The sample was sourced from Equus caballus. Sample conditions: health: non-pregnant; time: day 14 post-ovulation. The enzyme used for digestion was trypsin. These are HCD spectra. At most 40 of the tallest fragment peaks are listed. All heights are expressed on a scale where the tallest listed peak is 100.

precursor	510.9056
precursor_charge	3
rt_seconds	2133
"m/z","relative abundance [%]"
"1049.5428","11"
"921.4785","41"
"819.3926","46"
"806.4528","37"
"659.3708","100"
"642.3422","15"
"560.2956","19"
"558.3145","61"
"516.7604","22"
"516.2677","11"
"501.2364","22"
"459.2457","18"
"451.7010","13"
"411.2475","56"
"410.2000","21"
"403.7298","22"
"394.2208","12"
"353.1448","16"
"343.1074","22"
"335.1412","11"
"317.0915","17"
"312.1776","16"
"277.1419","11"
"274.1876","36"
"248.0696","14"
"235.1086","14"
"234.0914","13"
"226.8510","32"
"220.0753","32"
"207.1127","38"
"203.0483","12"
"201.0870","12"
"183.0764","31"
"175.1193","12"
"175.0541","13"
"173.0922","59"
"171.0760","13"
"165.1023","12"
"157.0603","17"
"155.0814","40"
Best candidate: C(cam)SSFQN(deam)FGERAVK [high]
Modifications: carbamidomethylation on C1 and deamidation on N6 | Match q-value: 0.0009 | From protein: Albumin (ALB, P35747) | Residues: 223-235 | Protein's organism: Equus caballus | Measured neutral mass: 1529.695 Da | Residues whose order the peaks leave open: C1-S2, S3-F4, F7-K13
Ion assignments: a(2) = 220.0753 | b(2) = 248.0696 | b(3)-18 = 317.0915 | y(7)^2 = 403.7298 | y(9)-18^2 = 516.2677 | y(9)-17^2 = 516.7604 | y(7) = 806.4528 | y(8) = 921.4785 | y(9) = 1049.5428